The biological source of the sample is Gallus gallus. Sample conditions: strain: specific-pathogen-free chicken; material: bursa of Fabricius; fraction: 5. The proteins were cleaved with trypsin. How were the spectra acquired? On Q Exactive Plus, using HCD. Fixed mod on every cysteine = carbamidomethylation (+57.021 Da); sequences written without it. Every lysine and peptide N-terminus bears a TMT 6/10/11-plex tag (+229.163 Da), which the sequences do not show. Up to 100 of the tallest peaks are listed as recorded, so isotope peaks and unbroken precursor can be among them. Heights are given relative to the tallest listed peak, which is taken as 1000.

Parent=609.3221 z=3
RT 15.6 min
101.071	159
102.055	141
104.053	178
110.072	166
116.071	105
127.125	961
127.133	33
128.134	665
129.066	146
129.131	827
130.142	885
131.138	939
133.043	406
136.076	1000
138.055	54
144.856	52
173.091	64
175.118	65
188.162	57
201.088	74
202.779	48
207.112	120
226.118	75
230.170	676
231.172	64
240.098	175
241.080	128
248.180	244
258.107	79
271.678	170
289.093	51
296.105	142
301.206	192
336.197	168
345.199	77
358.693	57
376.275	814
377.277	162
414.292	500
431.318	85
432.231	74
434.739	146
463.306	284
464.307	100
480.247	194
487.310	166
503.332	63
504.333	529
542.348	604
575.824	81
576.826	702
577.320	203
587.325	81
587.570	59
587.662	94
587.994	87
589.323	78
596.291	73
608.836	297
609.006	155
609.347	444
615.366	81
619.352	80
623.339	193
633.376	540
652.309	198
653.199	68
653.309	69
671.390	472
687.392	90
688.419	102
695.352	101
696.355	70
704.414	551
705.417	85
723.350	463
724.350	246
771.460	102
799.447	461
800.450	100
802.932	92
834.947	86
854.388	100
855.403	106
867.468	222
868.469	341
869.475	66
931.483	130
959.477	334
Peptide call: AIQEQCYAEQK
Estimated probability: 99%
Lower-ranked matches: none close
Molecular formula: C73[13C]8H130N18[15N]2O25S
Calculated monoisotopic mass: 1824.9446 Da
Mass error: -0.1 ppm
Bonds covered: 10 of 10
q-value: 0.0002
Peak identities:
m/z 376.275: y1
m/z 504.333: y2
m/z 633.376: y3
m/z 704.414: y4
m/z 867.468: y5
m/z 301.206: b1
m/z 414.292: b2
m/z 542.348: b3
m/z 671.390: b4
m/z 799.447: b5
m/z 959.477: b6
m/z 487.310: y2-17
m/z 615.366: y3-18
m/z 687.392: y4-17
m/z 931.483: a6
m/z 173.091: int. AE-28
m/z 201.088: int. AE
m/z 240.098: int. QE-18
m/z 258.107: int. QE
m/z 289.093: int. QC
m/z 101.071: imm Q
m/z 102.055: imm E
m/z 133.043: imm C(cam)
m/z 136.076: imm Y
m/z 230.170: whole tag
m/z 127.125: tag reporter
m/z 127.133: tag reporter
m/z 128.134: tag reporter
m/z 129.131: tag reporter
m/z 130.142: tag reporter
m/z 131.138: tag reporter
m/z 231.172: whole tag iso1
m/z 377.277: y1 iso1
m/z 705.417: y4 iso1
m/z 800.450: b5 iso1
Apparently also in the isolation window: DSYGAMADCCSK (3+, m/z 608.28): b2 432.231, y2 463.306, y3 623.339, b4 652.309, b5 723.350, b6 854.388